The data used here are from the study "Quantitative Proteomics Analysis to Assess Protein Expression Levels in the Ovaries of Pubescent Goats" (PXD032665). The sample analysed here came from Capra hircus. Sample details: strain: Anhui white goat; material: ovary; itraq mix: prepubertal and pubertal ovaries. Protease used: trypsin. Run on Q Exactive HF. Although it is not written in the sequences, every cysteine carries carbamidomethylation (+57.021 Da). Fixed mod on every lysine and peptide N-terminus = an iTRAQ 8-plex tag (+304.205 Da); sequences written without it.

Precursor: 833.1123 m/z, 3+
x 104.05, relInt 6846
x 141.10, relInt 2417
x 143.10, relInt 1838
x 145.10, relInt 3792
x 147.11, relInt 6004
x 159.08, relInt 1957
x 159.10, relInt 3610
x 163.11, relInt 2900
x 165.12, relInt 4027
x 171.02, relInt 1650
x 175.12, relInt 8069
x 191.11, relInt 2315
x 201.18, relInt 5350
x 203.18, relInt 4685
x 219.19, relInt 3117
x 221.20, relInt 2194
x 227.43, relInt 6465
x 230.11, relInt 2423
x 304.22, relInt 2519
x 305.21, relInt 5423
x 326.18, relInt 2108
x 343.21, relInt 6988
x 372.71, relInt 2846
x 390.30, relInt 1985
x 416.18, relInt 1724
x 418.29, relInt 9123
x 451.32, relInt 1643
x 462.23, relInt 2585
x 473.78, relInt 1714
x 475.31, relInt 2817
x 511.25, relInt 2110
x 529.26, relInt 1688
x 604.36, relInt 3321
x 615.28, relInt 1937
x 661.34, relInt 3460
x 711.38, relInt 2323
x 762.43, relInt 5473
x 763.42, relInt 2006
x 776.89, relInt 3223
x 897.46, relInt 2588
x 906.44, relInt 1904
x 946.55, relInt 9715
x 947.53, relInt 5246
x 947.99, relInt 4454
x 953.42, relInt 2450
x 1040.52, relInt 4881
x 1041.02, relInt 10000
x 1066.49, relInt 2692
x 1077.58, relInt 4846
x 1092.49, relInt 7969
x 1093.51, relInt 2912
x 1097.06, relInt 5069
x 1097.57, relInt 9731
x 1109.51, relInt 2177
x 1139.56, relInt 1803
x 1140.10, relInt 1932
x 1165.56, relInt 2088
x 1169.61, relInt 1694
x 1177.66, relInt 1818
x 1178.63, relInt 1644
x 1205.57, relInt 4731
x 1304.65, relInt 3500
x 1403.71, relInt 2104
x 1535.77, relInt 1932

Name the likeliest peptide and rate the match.
IGETGALMVVIGECTYRPAR
Est. probability: 0.99
Other possibilities: none in contention

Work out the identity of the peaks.
y1 = 175.12, y3 = 343.21, y6 = 763.42, y7++ = 462.23, y9 = 1109.51, y11++ = 661.34, y19++ = 1040.52, b1 = 418.29, b2 = 475.31, b3 = 604.36, b5 = 762.43, b7 = 946.55, b8 = 1077.58, y3-NH3 = 326.18, y7-NH3 = 906.44, y9-NH3 = 1092.49, y10-NH3 = 1205.57, y11-NH3 = 1304.65, y12-NH3 = 1403.71, a1 = 390.30, int(TG) = 159.08, int(TGA) = 230.11, Imm-M = 104.05, y19++ iso1 = 1041.02

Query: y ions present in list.
y1, y3, y6, y7, y9, y11 and y19.

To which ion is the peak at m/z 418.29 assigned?
The peak at m/z 418.29 is the ion b1, which here means the first residue (I), charge 1+.